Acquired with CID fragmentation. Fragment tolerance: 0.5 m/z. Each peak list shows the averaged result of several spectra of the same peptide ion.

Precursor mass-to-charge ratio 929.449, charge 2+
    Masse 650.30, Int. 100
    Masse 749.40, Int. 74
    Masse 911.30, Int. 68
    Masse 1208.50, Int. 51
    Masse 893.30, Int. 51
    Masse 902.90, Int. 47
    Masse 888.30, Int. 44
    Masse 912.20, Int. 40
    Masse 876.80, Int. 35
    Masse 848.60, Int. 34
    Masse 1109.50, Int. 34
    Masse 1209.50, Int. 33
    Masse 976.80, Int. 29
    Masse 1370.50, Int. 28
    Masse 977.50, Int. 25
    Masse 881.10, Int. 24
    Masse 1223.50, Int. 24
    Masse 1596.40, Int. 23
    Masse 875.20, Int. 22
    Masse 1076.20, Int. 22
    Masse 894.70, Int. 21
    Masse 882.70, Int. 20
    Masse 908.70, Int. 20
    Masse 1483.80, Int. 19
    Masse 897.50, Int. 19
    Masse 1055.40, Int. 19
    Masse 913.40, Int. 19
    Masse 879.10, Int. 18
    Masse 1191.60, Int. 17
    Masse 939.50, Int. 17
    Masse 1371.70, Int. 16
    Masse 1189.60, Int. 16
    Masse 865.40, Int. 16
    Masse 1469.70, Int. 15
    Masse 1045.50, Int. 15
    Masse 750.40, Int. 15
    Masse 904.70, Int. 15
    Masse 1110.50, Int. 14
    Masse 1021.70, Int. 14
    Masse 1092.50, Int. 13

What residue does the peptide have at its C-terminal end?
It is lysine (K).

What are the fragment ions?
  650.30 y5
  749.40 y6
  848.60 y7
  977.50 y8
  1223.50 y10
  1370.50 y11
  1483.80 y12
  1109.50 b9
  1208.50 b10
  1469.70 b12
  1092.50 b9-NH3
  1191.60 b10-NH3
  750.40 y6+i
  1110.50 b9+i
  1209.50 b10+i
  1371.70 y11+i

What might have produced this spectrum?
  NM(ox)LLM(ox)FVEVVC(cam)TNQK | 99%